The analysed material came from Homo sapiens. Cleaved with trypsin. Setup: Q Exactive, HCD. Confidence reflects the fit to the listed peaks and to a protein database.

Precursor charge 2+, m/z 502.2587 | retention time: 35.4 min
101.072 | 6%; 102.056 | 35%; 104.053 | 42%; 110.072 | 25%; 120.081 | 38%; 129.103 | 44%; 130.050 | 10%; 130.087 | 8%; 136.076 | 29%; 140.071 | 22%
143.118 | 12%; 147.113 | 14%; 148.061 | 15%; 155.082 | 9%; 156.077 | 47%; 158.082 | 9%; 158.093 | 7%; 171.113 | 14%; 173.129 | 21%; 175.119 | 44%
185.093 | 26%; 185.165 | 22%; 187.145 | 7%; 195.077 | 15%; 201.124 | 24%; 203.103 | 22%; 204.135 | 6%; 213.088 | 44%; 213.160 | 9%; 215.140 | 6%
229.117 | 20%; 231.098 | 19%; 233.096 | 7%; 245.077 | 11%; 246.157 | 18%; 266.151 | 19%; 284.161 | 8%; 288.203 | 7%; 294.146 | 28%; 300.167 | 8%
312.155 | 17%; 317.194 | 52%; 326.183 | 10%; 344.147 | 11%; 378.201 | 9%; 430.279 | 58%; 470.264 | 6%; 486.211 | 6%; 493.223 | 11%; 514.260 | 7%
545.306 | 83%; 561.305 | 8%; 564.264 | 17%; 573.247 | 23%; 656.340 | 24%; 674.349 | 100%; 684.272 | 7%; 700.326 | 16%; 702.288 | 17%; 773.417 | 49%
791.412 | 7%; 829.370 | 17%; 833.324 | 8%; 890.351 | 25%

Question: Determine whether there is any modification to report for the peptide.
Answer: No modification to report.

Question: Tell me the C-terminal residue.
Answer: Residue: arginine (R).

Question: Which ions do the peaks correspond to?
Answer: 175.119 = y1+ | 288.203 = y2+ | 545.306 = y4+ | 674.349 = y5+ | 773.417 = y6+ | 231.098 = b2+ | 158.093 = y1-NH3+ | 656.340 = y5-H2O+ | 213.088 = b2-H2O+ | 312.155 = b3-H2O+ | 102.056 = a1+ | 203.103 = a2+ | 101.072 = immonium Q

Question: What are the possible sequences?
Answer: ETVEQEIR
Probability: 99%

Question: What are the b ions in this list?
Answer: b2.

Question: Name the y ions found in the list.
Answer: y1, y2, y4, y5 and y6.